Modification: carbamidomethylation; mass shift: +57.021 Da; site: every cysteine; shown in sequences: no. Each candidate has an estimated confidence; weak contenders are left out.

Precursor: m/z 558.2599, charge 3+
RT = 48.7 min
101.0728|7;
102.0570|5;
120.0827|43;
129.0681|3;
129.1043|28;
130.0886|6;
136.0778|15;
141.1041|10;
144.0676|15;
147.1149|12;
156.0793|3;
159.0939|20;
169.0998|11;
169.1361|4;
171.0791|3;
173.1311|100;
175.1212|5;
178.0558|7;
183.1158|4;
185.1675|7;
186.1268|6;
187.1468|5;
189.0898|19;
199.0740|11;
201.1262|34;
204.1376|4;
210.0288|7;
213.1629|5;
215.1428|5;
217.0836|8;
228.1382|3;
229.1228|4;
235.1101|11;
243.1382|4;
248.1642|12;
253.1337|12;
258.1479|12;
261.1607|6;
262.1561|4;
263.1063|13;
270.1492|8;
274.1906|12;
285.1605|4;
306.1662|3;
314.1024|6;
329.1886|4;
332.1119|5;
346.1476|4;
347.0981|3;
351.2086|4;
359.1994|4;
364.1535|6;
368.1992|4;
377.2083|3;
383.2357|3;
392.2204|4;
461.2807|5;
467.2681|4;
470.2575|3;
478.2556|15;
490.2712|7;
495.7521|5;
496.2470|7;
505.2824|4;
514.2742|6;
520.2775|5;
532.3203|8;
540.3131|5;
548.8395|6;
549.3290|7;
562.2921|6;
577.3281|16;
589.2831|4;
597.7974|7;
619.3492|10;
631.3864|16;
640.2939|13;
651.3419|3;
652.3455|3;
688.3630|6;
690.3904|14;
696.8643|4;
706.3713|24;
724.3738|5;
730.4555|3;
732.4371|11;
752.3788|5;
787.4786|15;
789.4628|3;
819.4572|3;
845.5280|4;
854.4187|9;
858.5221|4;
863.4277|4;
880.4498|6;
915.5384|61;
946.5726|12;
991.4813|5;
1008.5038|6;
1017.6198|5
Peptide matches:
#1 DTDFWQQTHYGFK (very strong)
Molecular formula: C78H101N19O23; Calculated monoisotopic mass: 1671.7318 Da; Precursor mass error: +15.6 ppm; Neutral mass: 1671.758 Da; Order not shown by the fragments: D1-T2, G11-F12
Labelled peaks: y1 (147.1149), y3 (351.2086), y4 (514.2742), y5 (651.3419), y6 (752.3788), y7 (880.4498), y8 (1008.5038), y9++ (597.7974), b2 (217.0836), b3 (332.1119), y1-H2O (129.1043), y1-NH3 (130.0886), y7-NH3 (863.4277), y8-NH3 (991.4813), y8-H2O++ (495.7521), y8-NH3++ (496.2470), y9-NH3++ (589.2831), b2-H2O (199.0740), b3-H2O (314.1024), a2 (189.0898), Imm-Q (101.0728), Imm-F (120.0827), Imm-Y (136.0778), Imm-W (159.0939)

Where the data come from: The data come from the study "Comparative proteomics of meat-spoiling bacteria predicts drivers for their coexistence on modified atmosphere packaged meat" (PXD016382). The sample: material: bacterial cells; medium: meat simulation medium; time: exponential growth phase. Protease for the digest: trypsin. Tandem mass spectra were obtained on Q Exactive HF-X by means of HCD fragmentation.